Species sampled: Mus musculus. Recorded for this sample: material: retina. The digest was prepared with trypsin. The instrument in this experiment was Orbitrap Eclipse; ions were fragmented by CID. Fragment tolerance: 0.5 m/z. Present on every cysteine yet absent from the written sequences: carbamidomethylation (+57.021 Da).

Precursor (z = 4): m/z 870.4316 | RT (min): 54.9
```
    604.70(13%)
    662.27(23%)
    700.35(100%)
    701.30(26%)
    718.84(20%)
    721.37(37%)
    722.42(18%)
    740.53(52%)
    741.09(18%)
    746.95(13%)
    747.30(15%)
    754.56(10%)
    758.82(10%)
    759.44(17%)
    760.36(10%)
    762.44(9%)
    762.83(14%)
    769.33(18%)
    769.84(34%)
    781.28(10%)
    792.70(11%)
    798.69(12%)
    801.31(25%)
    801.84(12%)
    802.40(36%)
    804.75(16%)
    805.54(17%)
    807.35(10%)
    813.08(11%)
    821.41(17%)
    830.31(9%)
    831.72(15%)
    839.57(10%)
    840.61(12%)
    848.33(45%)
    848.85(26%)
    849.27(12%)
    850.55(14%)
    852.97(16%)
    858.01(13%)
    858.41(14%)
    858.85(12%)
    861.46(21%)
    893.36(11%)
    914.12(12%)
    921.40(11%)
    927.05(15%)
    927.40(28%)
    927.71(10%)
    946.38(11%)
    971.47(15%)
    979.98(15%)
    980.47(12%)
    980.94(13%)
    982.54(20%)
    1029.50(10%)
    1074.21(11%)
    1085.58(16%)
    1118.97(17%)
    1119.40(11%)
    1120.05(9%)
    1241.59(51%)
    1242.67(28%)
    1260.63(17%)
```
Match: no confident match